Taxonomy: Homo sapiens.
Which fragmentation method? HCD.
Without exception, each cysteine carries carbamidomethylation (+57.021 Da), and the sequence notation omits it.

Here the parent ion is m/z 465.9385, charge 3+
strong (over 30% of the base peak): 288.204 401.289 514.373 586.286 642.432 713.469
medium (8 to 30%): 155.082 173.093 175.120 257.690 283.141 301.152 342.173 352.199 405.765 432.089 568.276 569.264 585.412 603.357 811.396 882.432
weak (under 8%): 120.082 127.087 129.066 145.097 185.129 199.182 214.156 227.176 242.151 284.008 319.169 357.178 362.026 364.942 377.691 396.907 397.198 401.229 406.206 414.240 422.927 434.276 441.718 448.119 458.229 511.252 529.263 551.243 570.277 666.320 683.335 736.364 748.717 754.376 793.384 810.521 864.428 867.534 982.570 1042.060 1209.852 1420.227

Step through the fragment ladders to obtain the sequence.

Since the precursor at m/z 465.9385 has charge 3+, its neutral mass is 1394.794 Da.

The y series is read from the C-terminus and starts from water plus a proton (19.018):
y1 175.120: +156.102 = R
y2 288.204: +113.084 = L/I
y3 401.289: +113.085 = L/I
y4 514.373: +113.084 = L/I
y5 585.412: +71.039 = A
y6 642.432: +57.020 = G
y7 713.469: +71.037 = A
y8 810.521: +97.052 = P
y10 982.570: +172.049 = perhaps D + G (order unknown)
The last y ion falls 413.23 short of MH+, which corresponds to a stretch that the mass alone does not identify

b ions in order from the N-terminus, measured from a proton (1.007):
b2 173.093: +172.086 = perhaps A + T (order unknown)
b3 301.152: +128.059 = Q
b4 414.240: +113.088 = L/I
b5 529.263: +115.023 = D
b6 586.286: +57.023 = G
b7 683.335: +97.049 = P
b8 754.376: +71.041 = A
b9 811.396: +57.020 = G
b10 882.432: +71.036 = A

These steps get as far as <172.086>QLDGPAGALLLR, leaving the gaps open. L is written for L/I.

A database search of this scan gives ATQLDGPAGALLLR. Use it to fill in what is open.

172.086 Da is AT, whose residues add up to 172.085.
Its calculated mass is 1394.788 Da, and the precursor gives 1394.794.

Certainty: almost certain
Identified fragments: 129.066 is internal AG; 145.097 is a2; 155.082 is b2-H2O; 173.093 is b2; 175.120 is y1; 185.129 is internal AL; 199.182 is internal LL-CO; 214.156 is internal QL-CO; 227.176 is internal LL; 242.151 is internal QL; 257.690 is y4++; 283.141 is b3-H2O; 288.204 is y2; 301.152 is b3; 357.178 is internal QLD; 401.289 is y3; 405.765 is y8++; 414.240 is b4; 434.276 is y9++; 458.229 is internal TQLD; 511.252 is b5-H2O; 514.373 is y4; 529.263 is b5; 568.276 is b6-H2O; 569.264 is b6-NH3; 585.412 is y5; 586.286 is b6; 603.357 is y12-H2O++; 642.432 is y6; 683.335 is b7; 713.469 is y7; 736.364 is b8-H2O; 754.376 is b8; 793.384 is b9-H2O; 810.521 is y8; 811.396 is b9; 864.428 is b10-H2O; 882.432 is b10; 982.570 is y10